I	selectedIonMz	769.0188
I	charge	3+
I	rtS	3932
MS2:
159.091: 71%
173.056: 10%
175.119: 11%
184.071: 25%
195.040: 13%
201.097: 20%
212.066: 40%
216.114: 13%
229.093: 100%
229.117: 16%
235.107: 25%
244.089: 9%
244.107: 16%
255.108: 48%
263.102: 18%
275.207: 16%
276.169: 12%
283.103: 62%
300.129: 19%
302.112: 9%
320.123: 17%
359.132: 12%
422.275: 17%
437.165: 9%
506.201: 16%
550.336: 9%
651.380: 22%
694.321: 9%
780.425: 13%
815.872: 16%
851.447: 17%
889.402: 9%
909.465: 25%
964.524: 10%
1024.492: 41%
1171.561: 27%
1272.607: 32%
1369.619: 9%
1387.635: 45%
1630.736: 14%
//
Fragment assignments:
| m/z | ion |
|---|---|
| 275.207 | y2 +KK |
| 422.275 | y3 +F |
| 550.336 | y4 +Q |
| 651.380 | y5 +T |
| 780.425 | y6 +E |
| 909.465 | y7 +E |
| 1024.492 | y8 +D |
| 1171.561 | y9 +F |
| 1272.607 | y10 +T |
| 1387.635 | y11 +D |
| 694.321 | y11++ |
| 1630.736 | y13 +GW |
| 815.872 | y13++ |
| 889.402 | y14++ +F |
| 229.093 | b2 +[+57.0215]-NG |
| 300.129 | b3 +A |
| 1369.619 | y11-H2O |
| 212.066 | b2-NH3 |
| 283.103 | b3-NH3 |
| 201.097 | a2 |
| 216.114 | internal GW-CO |
| 229.117 | internal ID |
| 235.107 | internal DF-CO |
| 244.107 | internal GW |
| 263.102 | internal DF |
| 276.169 | internal FK |
| 302.112 | internal WD |
| 320.123 | internal DFG |
| 359.132 | internal GWD |
| 506.201 | internal DFGW |
| 159.091 | imm. W |
Interpretation: [+57.0215]-NGAIDFGWDTFDEETQFKK
Reliability: more likely than not
Neutral mass: 2304.035 Da

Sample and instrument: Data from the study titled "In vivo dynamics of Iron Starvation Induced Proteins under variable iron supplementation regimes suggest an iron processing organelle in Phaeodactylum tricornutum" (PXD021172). The sample analysed here came from Phaeodactylum tricornutum. Sample details: material: cells. Protein cleavage by trypsin. Acquisition instrument: Q Exactive Plus.